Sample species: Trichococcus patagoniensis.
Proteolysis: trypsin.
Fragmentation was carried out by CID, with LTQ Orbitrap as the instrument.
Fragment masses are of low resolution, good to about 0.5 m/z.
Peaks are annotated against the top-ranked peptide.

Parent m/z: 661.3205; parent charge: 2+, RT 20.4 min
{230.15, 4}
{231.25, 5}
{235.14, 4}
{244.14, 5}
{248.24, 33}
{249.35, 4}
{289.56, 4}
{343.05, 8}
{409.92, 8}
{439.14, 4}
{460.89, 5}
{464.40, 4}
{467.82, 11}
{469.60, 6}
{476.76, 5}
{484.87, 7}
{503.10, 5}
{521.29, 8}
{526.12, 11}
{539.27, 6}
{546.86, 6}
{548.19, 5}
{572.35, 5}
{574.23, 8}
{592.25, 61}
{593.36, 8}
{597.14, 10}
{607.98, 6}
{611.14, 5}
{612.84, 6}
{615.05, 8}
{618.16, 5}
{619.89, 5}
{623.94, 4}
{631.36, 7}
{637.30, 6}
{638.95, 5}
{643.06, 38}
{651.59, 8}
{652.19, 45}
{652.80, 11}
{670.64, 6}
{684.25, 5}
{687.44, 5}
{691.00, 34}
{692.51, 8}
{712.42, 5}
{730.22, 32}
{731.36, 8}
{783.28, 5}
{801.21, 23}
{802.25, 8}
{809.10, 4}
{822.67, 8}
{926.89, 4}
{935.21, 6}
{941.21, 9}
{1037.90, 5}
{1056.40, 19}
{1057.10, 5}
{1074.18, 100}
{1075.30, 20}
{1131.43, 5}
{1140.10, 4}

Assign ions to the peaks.
248.24 → y2 +TK
521.29 → y5 +GTD
592.25 → y6 +A
691.00 → y7 +V
467.82 → y9(2+) +DK
631.36 → b5
730.22 → b6 +V
801.21 → b7 +A
1074.18 → b10 +GTD
574.23 → y6-H2O
783.28 → b7-H2O
941.21 → b9-H2O
1056.40 → b10-H2O
652.19 → p-H2O(2+)
593.36 → y6 M+1
731.36 → b6 M+1
802.25 → b7 M+1
1075.30 → b10 M+1

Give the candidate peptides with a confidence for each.
[Gln->pyro-Glu]-QFEDKVAGTDTK, probability 0.99

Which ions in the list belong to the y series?
y2, y5, y6, y7 and y9.

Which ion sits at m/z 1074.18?
The peak at m/z 1074.18 comes from b10, that is, the first 10 residues (QFEDKVAGTD), charge 1+.

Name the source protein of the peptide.
PTS system cellobiose-specific IIB component (C8U37_12055, A0A2T5IDC5), residues 68 to 79; it is shared, with other genes numbering 1.

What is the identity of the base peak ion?
m/z 1074.18 is assigned as b10, that is, the first 10 residues (QFEDKVAGTD), charge 1+.